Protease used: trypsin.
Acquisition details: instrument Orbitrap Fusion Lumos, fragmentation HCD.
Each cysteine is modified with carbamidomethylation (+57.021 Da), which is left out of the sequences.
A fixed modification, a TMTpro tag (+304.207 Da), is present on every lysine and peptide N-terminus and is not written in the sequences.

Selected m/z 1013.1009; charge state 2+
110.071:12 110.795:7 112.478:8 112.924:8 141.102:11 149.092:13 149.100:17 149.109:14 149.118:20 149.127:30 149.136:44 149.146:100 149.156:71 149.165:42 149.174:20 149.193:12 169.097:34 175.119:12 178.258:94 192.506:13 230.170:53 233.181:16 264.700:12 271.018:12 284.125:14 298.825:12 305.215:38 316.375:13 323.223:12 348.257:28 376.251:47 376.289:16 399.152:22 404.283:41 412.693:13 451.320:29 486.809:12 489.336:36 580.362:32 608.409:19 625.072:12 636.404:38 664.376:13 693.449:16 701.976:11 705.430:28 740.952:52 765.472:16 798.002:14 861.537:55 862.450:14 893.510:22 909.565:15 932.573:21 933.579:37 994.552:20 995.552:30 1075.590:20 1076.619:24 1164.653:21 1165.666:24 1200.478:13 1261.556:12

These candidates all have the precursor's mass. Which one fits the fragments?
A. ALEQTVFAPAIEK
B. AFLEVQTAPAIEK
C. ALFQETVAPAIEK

C
Tally of matched b and y ions: 8 for A, 8 for B and 11 for C.

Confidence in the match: firm
Fragment annotation: y1 at 451.32, y2 at 580.36, y3 at 693.45, y5 at 861.54, y6 at 932.57, b1 at 376.25, b2 at 489.34, b3 at 636.40, b5 at 893.51, b6 at 994.55, b8 at 1164.65, a1 at 348.26, a3 at 608.41, intact tag at 305.22, b8 13C at 1165.67